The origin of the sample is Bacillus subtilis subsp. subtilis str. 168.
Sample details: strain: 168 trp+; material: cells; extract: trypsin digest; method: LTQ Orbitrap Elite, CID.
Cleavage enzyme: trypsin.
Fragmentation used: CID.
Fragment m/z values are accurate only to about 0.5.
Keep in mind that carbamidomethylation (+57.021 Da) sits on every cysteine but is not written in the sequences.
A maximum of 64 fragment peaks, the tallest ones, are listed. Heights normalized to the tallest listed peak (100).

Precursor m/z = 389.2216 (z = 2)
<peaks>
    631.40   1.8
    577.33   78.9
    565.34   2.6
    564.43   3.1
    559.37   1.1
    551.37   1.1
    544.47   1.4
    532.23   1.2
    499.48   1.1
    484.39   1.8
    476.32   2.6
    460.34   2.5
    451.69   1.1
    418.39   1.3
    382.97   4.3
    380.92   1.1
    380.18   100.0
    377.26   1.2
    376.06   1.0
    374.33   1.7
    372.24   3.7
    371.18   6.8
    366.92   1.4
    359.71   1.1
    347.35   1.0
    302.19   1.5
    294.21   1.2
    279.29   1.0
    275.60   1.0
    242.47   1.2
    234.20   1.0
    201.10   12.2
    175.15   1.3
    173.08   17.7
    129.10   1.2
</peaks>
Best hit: SLTELSK (prob. 95%)
Modified residues: none
Mass error: +0.9 ppm
Matched intensity: 80%
From protein: Beta sliding clamp (dnaN, P05649)
Residues: 207-213
Organism: Bacillus subtilis
What each peak is:
<peaks>
    631.40   1.8 "none"
    577.33   78.9 "y5"
    565.34   2.6 "none"
    564.43   3.1 "none"
    559.37   1.1 "none"
    551.37   1.1 "none"
    544.47   1.4 "none"
    532.23   1.2 "none"
    499.48   1.1 "none"
    484.39   1.8 "none"
    476.32   2.6 "y4"
    460.34   2.5 "none"
    451.69   1.1 "none"
    418.39   1.3 "none"
    382.97   4.3 "none"
    380.92   1.1 "none"
    380.18   100.0 "p-H2O^2"
    377.26   1.2 "none"
    376.06   1.0 "none"
    374.33   1.7 "none"
    372.24   3.7 "none"
    371.18   6.8 "none"
    366.92   1.4 "none"
    359.71   1.1 "none"
    347.35   1.0 "none"
    302.19   1.5 "none"
    294.21   1.2 "none"
    279.29   1.0 "none"
    275.60   1.0 "none"
    242.47   1.2 "none"
    234.20   1.0 "none"
    201.10   12.2 "b2"
    175.15   1.3 "none"
    173.08   17.7 "a2"
    129.10   1.2 "none"
</peaks>